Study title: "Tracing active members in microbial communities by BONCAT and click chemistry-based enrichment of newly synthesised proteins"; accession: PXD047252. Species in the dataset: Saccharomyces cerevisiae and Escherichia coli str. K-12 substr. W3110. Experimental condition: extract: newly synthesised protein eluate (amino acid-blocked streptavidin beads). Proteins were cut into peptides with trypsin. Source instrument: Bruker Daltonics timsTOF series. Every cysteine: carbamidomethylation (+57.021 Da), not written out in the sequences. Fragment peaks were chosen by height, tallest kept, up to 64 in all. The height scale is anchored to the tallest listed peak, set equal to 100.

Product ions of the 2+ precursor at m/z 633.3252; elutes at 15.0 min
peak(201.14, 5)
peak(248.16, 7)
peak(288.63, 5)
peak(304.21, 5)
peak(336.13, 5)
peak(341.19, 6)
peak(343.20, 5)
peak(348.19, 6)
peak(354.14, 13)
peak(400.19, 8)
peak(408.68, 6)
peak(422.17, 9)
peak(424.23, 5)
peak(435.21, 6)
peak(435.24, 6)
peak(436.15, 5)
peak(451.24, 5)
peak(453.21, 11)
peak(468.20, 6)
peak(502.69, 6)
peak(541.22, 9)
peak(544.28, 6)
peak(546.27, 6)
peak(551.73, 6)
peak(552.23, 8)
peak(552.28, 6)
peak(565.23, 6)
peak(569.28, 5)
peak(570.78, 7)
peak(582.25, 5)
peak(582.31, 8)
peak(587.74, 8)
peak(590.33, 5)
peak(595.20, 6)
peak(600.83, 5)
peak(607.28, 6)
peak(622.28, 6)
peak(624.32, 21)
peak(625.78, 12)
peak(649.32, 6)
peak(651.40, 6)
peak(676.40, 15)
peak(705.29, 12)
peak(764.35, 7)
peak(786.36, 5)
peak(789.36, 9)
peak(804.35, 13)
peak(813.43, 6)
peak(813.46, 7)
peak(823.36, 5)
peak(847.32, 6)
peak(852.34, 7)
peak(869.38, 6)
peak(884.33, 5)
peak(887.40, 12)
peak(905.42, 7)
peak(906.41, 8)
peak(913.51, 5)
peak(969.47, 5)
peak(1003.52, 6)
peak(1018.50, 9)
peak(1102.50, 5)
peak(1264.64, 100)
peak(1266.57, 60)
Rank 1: ESHVHDVTITK, 0.99
Chemical formula: C54H88N16O19 | Theoretical neutral mass: 1264.6412 Da | Precursor error: -4.2 ppm | Explained intensity: 24% | Protein: Inosine-5'-monophosphate dehydrogenase (guaB, P0ADG8) | Organism: Escherichia coli | Measured neutral mass: 1264.636 Da | Residues whose order the peaks leave open: E1-H3, T10-K11
Fragment assignments:
peak(201.14, 5) "?"
peak(248.16, 7) "y2+"
peak(288.63, 5) "?"
peak(304.21, 5) "?"
peak(336.13, 5) "b3-H2O+"
peak(341.19, 6) "?"
peak(343.20, 5) "?"
peak(348.19, 6) "?"
peak(354.14, 13) "b3+"
peak(400.19, 8) "?"
peak(408.68, 6) "?"
peak(422.17, 9) "?"
peak(424.23, 5) "?"
peak(435.21, 6) "b4-H2O+"
peak(435.24, 6) "?"
peak(436.15, 5) "?"
peak(451.24, 5) "?"
peak(453.21, 11) "b4+"
peak(468.20, 6) "?"
peak(502.69, 6) "?"
peak(541.22, 9) "?"
peak(544.28, 6) "?"
peak(546.27, 6) "?"
peak(551.73, 6) "?"
peak(552.23, 8) "?"
peak(552.28, 6) "?"
peak(565.23, 6) "?"
peak(569.28, 5) "?"
peak(570.78, 7) "?"
peak(582.25, 5) "?"
peak(582.31, 8) "?"
peak(587.74, 8) "?"
peak(590.33, 5) "?"
peak(595.20, 6) "?"
peak(600.83, 5) "?"
peak(607.28, 6) "?"
peak(622.28, 6) "?"
peak(624.32, 21) "prec-H2O++"
peak(625.78, 12) "?"
peak(649.32, 6) "?"
peak(651.40, 6) "?"
peak(676.40, 15) "y6+"
peak(705.29, 12) "b6+"
peak(764.35, 7) "?"
peak(786.36, 5) "b7-H2O+"
peak(789.36, 9) "?"
peak(804.35, 13) "b7+"
peak(813.43, 6) "y7+"
peak(813.46, 7) "?"
peak(823.36, 5) "?"
peak(847.32, 6) "?"
peak(852.34, 7) "?"
peak(869.38, 6) "?"
peak(884.33, 5) "?"
peak(887.40, 12) "b8-H2O+"
peak(905.42, 7) "b8+"
peak(906.41, 8) "?"
peak(913.51, 5) "?"
peak(969.47, 5) "?"
peak(1003.52, 6) "?"
peak(1018.50, 9) "b9+"
peak(1102.50, 5) "?"
peak(1264.64, 100) "?"
peak(1266.57, 60) "?"